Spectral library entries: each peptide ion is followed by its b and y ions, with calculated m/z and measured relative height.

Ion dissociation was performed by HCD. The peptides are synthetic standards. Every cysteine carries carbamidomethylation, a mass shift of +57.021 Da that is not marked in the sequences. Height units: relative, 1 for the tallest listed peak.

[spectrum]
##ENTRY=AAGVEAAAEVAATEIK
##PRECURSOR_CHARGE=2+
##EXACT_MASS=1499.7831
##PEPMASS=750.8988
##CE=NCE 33
1202.626 [0.92] y12;
1073.584 [0.65] y11;
1002.547 [0.69] y10;
931.509 [0.70] y9;
860.472 [0.38] y8;
731.430 [0.24] y7;
632.361 [0.48] y6;
570.288 [0.16] b7;
561.324 [0.33] y5;
499.251 [0.12] b6;
490.287 [0.28] y4;
428.214 [0.26] b5;
299.171 [0.27] b4;
260.197 [0.23] y2;
200.103 [1.00] b3;
147.113 [0.48] y1;
143.081 [0.24] b2

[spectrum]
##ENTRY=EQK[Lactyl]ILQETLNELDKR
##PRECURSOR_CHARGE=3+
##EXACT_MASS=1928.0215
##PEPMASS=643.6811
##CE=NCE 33
1358.727 [0.11] y11;
1245.643 [0.22] y10;
1117.585 [0.51] y9;
988.542 [0.88] y8;
941.494 [0.05] b7;
887.495 [0.31] y7;
836.467 [0.11] y13^2+;
774.410 [0.61] y6;
736.409 [0.27] y12^2+;
684.393 [0.08] b5;
679.867 [0.59] y11^2+;
660.367 [0.18] y5;
623.325 [0.25] y10^2+;
571.309 [0.12] b4;
559.296 [0.07] y9^2+;
531.325 [0.17] y4;
494.775 [0.06] y8^2+;
458.225 [0.26] b3;
444.251 [0.09] y7^2+;
418.241 [0.14] y3;
387.709 [0.09] y6^2+;
303.214 [0.93] y2;
258.108 [0.34] b2;
175.119 [1.00] y1

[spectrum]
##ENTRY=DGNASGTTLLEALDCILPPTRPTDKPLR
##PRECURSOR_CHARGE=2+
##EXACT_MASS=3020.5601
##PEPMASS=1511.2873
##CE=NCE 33
1663.931 [0.03] y14;
1453.774 [0.26] y27^2+;
1332.723 [0.02] y24^2+;
1277.732 [0.06] y11;
1260.696 [0.15] y22^2+;
1059.495 [0.02] b11;
982.043 [0.08] y17^2+;
889.983 [0.02] y15^2+;
832.469 [0.49] y14^2+;
826.478 [0.03] y7;
513.351 [1.00] y4;
385.256 [0.07] y3;
175.119 [0.12] y1

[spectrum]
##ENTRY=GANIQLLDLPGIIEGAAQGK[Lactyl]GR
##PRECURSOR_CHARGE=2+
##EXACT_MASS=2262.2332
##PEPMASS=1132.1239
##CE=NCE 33
1908.055 [0.01] y18;
1779.996 [0.06] y17;
1666.912 [0.12] y16;
1553.828 [0.17] y15;
1438.801 [0.23] y14;
1325.717 [1.00] y13;
1228.664 [0.07] y12;
1171.643 [0.03] y11;
1058.559 [0.12] y10;
945.475 [0.07] y9;
938.531 [0.01] b9;
825.446 [0.02] b8;
816.432 [0.16] y8;
759.411 [0.01] y7;
710.420 [0.01] b7;
688.374 [0.04] y6;
617.337 [0.03] y5;
597.336 [0.05] b6;
489.278 [0.04] y4;
484.251 [0.03] b5;
432.257 [0.01] y3;
356.193 [0.14] b4;
243.109 [0.16] b3;
232.140 [0.02] y2;
175.119 [0.07] y1;
129.066 [0.02] b2

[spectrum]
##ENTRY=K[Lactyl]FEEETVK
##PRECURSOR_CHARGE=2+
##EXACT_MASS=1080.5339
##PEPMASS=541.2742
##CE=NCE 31
881.425 [0.76] y7;
836.367 [0.02] b6;
734.357 [1.00] y6;
605.314 [0.20] y5;
477.234 [0.19] b3;
476.271 [0.17] y4;
468.221 [0.01] b7^2+;
418.687 [0.01] b6^2+;
368.163 [0.02] b5^2+;
367.682 [0.01] y6^2+;
348.192 [0.30] b2;
347.229 [0.15] y3;
246.181 [0.13] y2;
147.113 [0.48] y1

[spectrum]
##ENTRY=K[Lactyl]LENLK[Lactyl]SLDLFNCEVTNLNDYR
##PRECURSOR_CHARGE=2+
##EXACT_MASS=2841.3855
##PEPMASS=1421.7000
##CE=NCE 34
1185.636 [0.05] b9;
1123.538 [0.13] y9;
1025.014 [0.02] b16^2+;
994.495 [0.19] y8;
957.525 [0.03] b7;
924.956 [0.16] b14^2+;
895.427 [0.46] y7;
870.493 [0.10] b6;
794.379 [0.22] y6;
680.336 [0.16] y5;
670.377 [0.45] b5;
567.252 [0.20] y4;
557.293 [0.28] b4;
453.209 [0.12] y3;
443.250 [0.26] b3;
338.182 [1.00] y2;
314.207 [0.33] b2;
175.119 [0.23] y1

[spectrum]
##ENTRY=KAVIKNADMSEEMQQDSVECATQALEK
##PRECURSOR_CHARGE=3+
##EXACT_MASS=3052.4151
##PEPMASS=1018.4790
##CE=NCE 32
1995.863 [0.01] y17;
1737.778 [0.02] y15;
1703.809 [0.02] b15;
1478.679 [0.07] y13;
1378.115 [0.02] y24^2+;
1350.621 [0.21] y12;
1235.594 [0.18] y11;
1148.562 [0.17] y10;
1147.509 [0.01] b20^2+;
1058.566 [0.01] b10;
1049.493 [1.00] y9;
920.451 [0.29] y8;
869.393 [0.03] y15^2+;
788.379 [0.02] b14^2+;
760.420 [0.11] y7;
739.843 [0.03] y13^2+;
689.383 [0.37] y6;
618.300 [0.01] y11^2+;
588.335 [0.12] y5;
460.729 [0.07] y8^2+;
460.277 [0.35] y4;
389.239 [0.16] y3;
299.208 [0.01] b3;
276.155 [0.18] y2;
200.139 [0.02] b2;
147.113 [0.44] y1

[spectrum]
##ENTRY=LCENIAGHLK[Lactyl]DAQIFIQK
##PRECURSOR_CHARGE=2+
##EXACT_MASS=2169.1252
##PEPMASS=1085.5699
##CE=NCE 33
1540.848 [0.57] y13;
1469.811 [0.55] y12;
1412.790 [0.25] y11;
1275.731 [0.32] y10;
1162.647 [0.34] y9;
962.531 [0.29] y8;
847.504 [0.44] y7;
770.928 [0.23] y13^2+;
648.408 [0.22] y5;
535.324 [1.00] y4;
388.255 [0.63] y3;
275.171 [0.74] y2;
147.113 [0.26] y1

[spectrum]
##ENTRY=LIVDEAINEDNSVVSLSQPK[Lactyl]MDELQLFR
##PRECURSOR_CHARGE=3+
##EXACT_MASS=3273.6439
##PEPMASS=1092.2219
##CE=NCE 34
1763.900 [0.11] y14;
1563.784 [0.19] y12;
1476.752 [0.08] y11;
1348.693 [1.00] y10;
1051.524 [0.20] y8;
920.484 [0.18] y7;
805.457 [0.22] y6;
754.435 [0.07] b7;
676.414 [0.09] y5;
674.850 [0.14] y10^2+;
641.350 [0.25] b6;
563.330 [0.10] y4;
435.271 [0.06] y3;
322.187 [0.09] y2;
227.175 [0.23] b2;
175.119 [0.26] y1

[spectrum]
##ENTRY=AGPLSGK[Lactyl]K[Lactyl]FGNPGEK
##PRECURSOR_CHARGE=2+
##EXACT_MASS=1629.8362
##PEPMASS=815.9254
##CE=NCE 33
1405.732 [0.11] y12;
1292.648 [0.76] y11;
1205.616 [0.55] y10;
1201.621 [0.04] b11;
1148.595 [0.14] y9;
1030.557 [0.03] b9;
948.479 [0.40] y8;
883.488 [0.04] b8;
751.896 [0.26] y13^2+;
748.362 [0.44] y7;
683.372 [0.03] b7;
601.294 [0.37] y6;
544.273 [0.12] y5;
483.256 [0.04] b6;
430.230 [1.00] y4;
426.235 [0.09] b5;
339.203 [0.07] b4;
333.177 [0.07] y3;
276.155 [0.06] y2;
226.119 [0.53] b3;
147.113 [0.18] y1;
129.066 [0.02] b2